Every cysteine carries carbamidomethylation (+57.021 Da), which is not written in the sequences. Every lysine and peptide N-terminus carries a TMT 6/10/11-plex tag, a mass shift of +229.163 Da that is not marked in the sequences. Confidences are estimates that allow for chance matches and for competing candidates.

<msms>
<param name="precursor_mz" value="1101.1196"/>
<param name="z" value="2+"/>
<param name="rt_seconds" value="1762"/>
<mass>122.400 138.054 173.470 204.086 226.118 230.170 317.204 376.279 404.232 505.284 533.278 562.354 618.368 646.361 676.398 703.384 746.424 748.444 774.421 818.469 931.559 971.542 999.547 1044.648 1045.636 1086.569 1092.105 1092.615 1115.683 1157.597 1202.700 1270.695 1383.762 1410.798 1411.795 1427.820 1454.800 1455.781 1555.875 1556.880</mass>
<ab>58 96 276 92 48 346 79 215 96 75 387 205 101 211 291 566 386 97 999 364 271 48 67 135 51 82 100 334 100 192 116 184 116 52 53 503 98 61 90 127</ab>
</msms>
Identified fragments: int. PQ at 226.118 | intact tag at 230.170 | b(1) at 317.204 | y(1) at 376.279 | b(2) at 404.232 | a(3) at 505.284 | b(3) at 533.278 | y(2) at 562.354 | a(4) at 618.368 | b(4) at 646.361 | y(3) at 676.398 | b(5) at 703.384 | a(6) at 746.424 | b(6) at 774.421 | y(5) at 818.469 | y(6) at 931.559 | a(8) at 971.542 | b(8) at 999.547 | y(7) at 1044.648 | b(9) at 1086.569 | prec-H2O++ at 1092.105 | prec-NH3++ at 1092.615 | y(8) at 1115.683 | b(10) at 1157.597 | y(9) at 1202.700 | b(11) at 1270.695 | b(12) at 1383.762 | y(11)-NH3 at 1410.798 | y(11)-NH3 isotope at 1411.795 | y(11) at 1427.820 | b(13) at 1454.800 | y(13) at 1555.875 | y(13) isotope at 1556.880
Shortlist:
  SSELGAPQSAIIAANWK (0.99)
Modified residues: only the fixed ones
Monoisotopic mass: 2200.2258 Da
Intensity explained: 91%
From protein: Fe-assimilating protein 1 (h43, Q9LD42)
Neutral mass: 2200.225 Da
Order not fixed by the main ion series: P7-Q8

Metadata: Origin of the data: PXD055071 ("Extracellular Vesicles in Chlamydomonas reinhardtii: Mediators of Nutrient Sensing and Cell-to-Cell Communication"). Sample organism: Chlamydomonas reinhardtii. Sample conditions: material: extracellular vesicles from culture medium. The sample was digested using trypsin. The spectra come from Orbitrap Fusion, and fragmentation was by HCD.